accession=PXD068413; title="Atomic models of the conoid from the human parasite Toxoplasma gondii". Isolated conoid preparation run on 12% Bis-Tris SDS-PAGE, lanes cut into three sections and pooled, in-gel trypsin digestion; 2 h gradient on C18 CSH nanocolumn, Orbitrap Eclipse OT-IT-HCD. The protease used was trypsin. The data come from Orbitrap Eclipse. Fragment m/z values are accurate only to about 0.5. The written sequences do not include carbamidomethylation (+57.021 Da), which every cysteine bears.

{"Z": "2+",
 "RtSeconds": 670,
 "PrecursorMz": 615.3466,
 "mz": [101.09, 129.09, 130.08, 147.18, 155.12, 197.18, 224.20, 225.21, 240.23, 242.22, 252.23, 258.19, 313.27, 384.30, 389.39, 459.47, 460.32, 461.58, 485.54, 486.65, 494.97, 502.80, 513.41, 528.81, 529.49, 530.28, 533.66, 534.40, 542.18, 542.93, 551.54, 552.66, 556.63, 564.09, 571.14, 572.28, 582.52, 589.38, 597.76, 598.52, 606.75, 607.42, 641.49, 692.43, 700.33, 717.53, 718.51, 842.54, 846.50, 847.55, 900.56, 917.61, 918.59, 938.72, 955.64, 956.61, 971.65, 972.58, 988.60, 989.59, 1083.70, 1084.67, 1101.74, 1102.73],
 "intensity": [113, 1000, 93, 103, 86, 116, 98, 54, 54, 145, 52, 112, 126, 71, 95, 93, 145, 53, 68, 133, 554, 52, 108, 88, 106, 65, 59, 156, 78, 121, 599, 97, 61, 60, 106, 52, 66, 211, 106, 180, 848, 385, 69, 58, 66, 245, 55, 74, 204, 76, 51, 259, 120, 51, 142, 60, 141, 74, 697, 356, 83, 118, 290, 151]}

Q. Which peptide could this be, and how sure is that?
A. KLAAEKEANQK
Confidence: confident, 99%

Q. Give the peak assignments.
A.
y1-H2O	129.09
p-H2O^2	606.75
y9	988.60
y10^2	551.54
y9^2	494.97
y9+i	989.59
y10	1101.74
y8	917.61
y6	717.53
y5	589.38
y7	846.50
y10+i	1102.73
b2	242.22
y4	460.32
b9	955.64
y9-NH3	971.65
b3	313.27
y8+i	918.59
y10-NH3	1084.67
a1	101.09
y2-NH3	258.19
b5	513.41
y1	147.18
b2-H2O	224.20
y3	389.39
y8^2	459.47
b10	1083.70
y7+i	847.55
y9-NH3+i	972.58
b4	384.30
b6	641.49
b9+i	956.61
y6+i	718.51
y8-NH3	900.56
b9-NH3	938.72

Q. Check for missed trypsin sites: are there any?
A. Number missed: 2, directly after K1 and K6.

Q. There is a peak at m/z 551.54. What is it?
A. Ion y10^2 is the peak at m/z 551.54: the last 10 residues (LAAEKEANQK), charge 2+.

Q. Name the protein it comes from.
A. 60S ribosomal protein L13 (RPL13, A0A125YII1), residues 345 to 355.

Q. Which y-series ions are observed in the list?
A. y1, y3, y4, y5, y6, y7, y8, y9 and y10.